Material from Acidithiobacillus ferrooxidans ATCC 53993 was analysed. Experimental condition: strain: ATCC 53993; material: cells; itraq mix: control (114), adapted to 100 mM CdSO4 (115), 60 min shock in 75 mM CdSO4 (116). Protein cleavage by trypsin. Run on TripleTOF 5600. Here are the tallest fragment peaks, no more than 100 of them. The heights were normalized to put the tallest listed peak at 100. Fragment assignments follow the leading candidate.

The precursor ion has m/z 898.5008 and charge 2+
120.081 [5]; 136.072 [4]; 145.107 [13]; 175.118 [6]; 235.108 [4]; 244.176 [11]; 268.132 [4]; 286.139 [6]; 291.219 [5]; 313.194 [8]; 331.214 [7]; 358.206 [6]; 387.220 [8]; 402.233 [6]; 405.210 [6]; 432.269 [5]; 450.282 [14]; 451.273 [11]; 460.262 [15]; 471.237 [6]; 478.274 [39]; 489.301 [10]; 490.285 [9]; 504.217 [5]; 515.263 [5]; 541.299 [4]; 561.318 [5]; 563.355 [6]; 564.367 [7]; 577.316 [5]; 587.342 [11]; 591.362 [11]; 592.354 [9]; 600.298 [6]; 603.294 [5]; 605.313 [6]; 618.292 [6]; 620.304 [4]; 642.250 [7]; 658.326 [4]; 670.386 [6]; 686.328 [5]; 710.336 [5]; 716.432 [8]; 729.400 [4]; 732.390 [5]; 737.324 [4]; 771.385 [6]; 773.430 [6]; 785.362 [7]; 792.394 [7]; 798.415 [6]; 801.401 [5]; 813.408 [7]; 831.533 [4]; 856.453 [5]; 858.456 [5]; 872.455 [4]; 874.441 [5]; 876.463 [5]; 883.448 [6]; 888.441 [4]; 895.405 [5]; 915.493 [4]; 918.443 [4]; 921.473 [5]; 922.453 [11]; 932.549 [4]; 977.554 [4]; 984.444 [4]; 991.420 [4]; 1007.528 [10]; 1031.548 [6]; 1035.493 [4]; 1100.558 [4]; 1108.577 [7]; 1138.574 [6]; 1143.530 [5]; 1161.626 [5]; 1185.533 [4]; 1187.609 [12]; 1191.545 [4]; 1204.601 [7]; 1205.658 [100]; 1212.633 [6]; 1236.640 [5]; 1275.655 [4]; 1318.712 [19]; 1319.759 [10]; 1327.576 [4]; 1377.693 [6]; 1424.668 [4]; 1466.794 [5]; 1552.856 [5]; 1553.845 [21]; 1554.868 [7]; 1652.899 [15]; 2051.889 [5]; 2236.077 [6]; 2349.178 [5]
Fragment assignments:
y(1) +R: 175.118
y(6): 716.432
y(11): 1205.658
y(12) +L: 1318.712
y(14) +SF: 1552.856
b(1) +(+144.10)-V: 244.176
b(2) +S: 331.214
b(3) +F: 478.274
b(4) +L: 591.362
b(2)-18: 313.194
b(3)-18: 460.262
a(3): 450.282
int(PTS): 286.139
immonium F: 120.081
Likeliest peptide: (+144.10)-VSFLPTSFGETVVLR
How sure: strong, 90%
Elemental formula: C81[13C]3H134N19[15N]O23; Theoretical neutral mass: 1795.0002 Da; Bond coverage: 6 of 14; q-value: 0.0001; Protein: Type IV-A pilus assembly ATPase PilB (pilB, A0A2W1K7U5); Position in protein: 275-289; Species: Acidithiobacillus ferrooxidans; Residues whose order the peaks leave open: P5-G9, E10-L14